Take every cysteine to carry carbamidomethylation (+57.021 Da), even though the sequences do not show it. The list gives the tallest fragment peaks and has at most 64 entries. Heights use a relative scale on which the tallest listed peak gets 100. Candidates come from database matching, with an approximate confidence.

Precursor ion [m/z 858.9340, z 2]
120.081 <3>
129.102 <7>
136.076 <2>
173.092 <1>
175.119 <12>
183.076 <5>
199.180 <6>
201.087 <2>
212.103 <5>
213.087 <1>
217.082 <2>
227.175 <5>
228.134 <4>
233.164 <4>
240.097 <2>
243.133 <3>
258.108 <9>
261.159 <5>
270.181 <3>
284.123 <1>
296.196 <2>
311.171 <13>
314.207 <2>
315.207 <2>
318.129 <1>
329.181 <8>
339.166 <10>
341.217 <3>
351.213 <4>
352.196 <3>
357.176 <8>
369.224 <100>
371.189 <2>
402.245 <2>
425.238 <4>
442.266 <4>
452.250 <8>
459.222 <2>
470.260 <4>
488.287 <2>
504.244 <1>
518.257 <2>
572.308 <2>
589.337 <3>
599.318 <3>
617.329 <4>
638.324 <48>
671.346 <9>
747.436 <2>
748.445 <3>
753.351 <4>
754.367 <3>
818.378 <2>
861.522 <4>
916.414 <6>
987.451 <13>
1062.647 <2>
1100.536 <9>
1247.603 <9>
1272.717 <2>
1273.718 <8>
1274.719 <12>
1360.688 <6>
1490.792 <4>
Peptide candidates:
1. EAGVLFIAYDPGDPPR	0.99
Theoretical neutral mass: 1715.8519 Da | Share of listed intensity explained: 73% | Cleavages seen: 11 of 15 | Order not fixed by the main ion series: E1-A2, P11-D13
Annotation: [(175.12, "y1 +R"), (369.22, "y3 +PP"), (638.32, "y6 +PGD"), (753.35, "y7 +D"), (916.41, "y8 +Y"), (987.45, "y9 +A"), (1100.54, "y10 +I"), (1247.60, "y11 +F"), (1360.69, "y12 +L"), (201.09, "b2 +EA"), (258.11, "b3 +G"), (357.18, "b4 +V"), (470.26, "b5 +L"), (617.33, "b6 +F"), (351.21, "y3-18"), (352.20, "y3-17"), (183.08, "b2-18"), (240.10, "b3-18"), (339.17, "b4-18"), (452.25, "b5-18"), (599.32, "b6-18"), (173.09, "a2"), (329.18, "a4"), (442.27, "a5"), (589.34, "a6"), (213.09, "DP internal"), (228.13, "AGV internal"), (233.16, "LF-28 internal"), (261.16, "LF internal"), (270.18, "GVL internal"), (341.22, "AGVL internal"), (120.08, "immonium F"), (136.08, "immonium Y")]

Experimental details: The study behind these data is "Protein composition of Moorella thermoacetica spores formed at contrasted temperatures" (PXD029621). Sample organism: Moorella thermoacetica ATCC 39073. Spores lysed by bead beating, proteins given a short SDS-PAGE migration and in-gel trypsin digestion; nanoLC C18 75-min gradient on a Q Exactive Plus, data-dependent HCD, label-free spectral counting. Experimental condition: strain: ATCC 39073; material: spores; treatment: sporulation at 55 °C; medium: meat liver agar; extract: total spore protein extract. enzyme=trypsin. Acquired on Exactive Plus with HCD.